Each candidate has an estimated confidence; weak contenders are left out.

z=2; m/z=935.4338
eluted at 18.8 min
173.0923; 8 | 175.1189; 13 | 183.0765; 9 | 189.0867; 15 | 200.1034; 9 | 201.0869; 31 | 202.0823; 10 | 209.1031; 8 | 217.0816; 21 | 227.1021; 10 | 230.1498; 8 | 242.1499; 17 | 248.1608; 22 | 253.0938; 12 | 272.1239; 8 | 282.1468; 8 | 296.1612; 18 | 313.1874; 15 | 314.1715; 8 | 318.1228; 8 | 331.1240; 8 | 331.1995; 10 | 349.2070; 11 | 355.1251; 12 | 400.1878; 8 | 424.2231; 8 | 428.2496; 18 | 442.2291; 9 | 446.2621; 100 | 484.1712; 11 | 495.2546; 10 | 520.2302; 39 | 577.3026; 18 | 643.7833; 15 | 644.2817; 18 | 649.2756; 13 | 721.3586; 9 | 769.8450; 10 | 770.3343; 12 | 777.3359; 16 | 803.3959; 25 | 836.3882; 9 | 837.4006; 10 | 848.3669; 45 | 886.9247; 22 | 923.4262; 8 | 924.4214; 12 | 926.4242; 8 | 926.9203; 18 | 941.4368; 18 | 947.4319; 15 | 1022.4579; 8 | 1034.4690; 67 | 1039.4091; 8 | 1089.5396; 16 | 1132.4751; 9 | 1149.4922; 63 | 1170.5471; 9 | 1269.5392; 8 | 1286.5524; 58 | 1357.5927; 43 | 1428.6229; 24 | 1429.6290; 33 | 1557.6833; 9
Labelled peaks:
  175.1189 y1
  520.2302 y4
  649.2756 y5
  777.3359 y6
  848.3669 y7
  947.4319 y8
  1034.4690 y9
  1149.4922 y10
  1286.5524 y11
  643.7833 y11^2+
  1357.5927 y12
  1428.6229 y13
  201.0869 b2
  314.1715 b3
  442.2291 b4
  721.3586 b7
  836.3882 b8
  923.4262 b9
  318.1228 y2-17
  1132.4751 y10-17
  1269.5392 y11-17
  769.8450 y14-18^2+
  770.3343 y14-17^2+
  183.0765 b2-18
  296.1612 b3-18
  424.2231 b4-18
  495.2546 b5-18
  173.0923 a2
  926.4242 prec-18^2+
  926.9203 prec-17^2+
  200.1034 int(QA)
  209.1031 int(AH)
  242.1499 int(IQ)
  253.0938 int(HD)
  313.1874 int(AIQ)
  644.2817 y11^2+ M+1
  1429.6290 y13 M+1
Peptide candidates: {"EAIQAAHDSVAQEGQC[+57.0215]R": "confident"}
Modifications: carbamidomethylation on C16 | Elemental formula: C74H120N26O29S | Error: +5.1 ppm | Share of listed intensity explained: 63% | Bond coverage: 13 of 16 | Precursor neutral mass: 1868.853 Da | Specificity: one end was not made by the enzyme | Stretches of unproven order: E1-A2, G14-C16

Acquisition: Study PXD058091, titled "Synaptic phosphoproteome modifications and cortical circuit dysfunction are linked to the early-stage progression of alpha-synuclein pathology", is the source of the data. The sample is from Mus musculus. Mice were injected in the cortex or striatum with mouse alpha-synuclein preformed fibrils (PFFs) or monomeric alpha-synuclein as control to model early synucleinopathy. Phosphoproteomics of sensorimotor cortex homogenates 3 months post-injection compares PFF- versus monomer-injected animals for each injection site. Sample conditions: strain: C57; material: sensorimotor cortex homogenate; treatment: monomeric alpha-synuclein (control); time: 3 months post-injection; extract: phosphopeptide enrichment (PolyMAC). Digestion: trypsin. Note that the data were acquired on Orbitrap Fusion Lumos with HCD fragmentation.